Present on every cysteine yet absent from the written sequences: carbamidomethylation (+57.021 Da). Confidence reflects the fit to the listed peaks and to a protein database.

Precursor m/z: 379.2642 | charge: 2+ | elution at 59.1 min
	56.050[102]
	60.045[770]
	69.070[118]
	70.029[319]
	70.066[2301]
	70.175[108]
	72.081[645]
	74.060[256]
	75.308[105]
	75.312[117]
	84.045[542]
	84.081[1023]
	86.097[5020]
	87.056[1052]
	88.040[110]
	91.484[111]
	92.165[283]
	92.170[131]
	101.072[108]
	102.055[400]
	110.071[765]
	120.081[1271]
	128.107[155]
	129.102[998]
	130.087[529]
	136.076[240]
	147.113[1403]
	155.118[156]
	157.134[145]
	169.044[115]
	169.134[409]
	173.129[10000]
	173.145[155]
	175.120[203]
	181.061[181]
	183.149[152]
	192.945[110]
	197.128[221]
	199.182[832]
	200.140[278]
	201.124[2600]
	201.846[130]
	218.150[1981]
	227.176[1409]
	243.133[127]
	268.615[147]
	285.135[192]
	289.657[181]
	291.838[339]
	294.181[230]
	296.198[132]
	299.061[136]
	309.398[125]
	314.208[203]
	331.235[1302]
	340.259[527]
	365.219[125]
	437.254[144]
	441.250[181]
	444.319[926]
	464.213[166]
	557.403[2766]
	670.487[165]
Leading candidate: SLLLLAK, confident
Modifications: none | Calculated monoisotopic mass: 756.5109 Da | Mass error: +3.9 ppm | Intensity explained: 71% | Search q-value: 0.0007 | Stretches of unproven order: none
Annotation: 60.045 a1; 84.081 immonium K-NH3; 86.097 immonium L/I; 129.102 y1-H2O; 130.087 y1-NH3; 147.113 y1; 173.129 a2; 199.182 int. LL-CO; 200.140 y2-H2O; 201.124 b2; 218.150 y2; 227.176 int. LL; 296.198 b3-H2O; 314.208 b3; 331.235 y3; 340.259 int. LLL; 444.319 y4; 557.403 y5; 670.487 y6

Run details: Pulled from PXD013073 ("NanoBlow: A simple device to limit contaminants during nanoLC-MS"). In terms of species, the sample is from Mus musculus. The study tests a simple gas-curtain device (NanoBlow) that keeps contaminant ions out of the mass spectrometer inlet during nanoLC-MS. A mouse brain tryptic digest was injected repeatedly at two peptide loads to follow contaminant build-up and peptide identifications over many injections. Sample conditions: material: brain tryptic digest; dose: 100 ng peptide injected. The peptides result from digestion with trypsin. MS/MS on Q Exactive, fragmentation by HCD.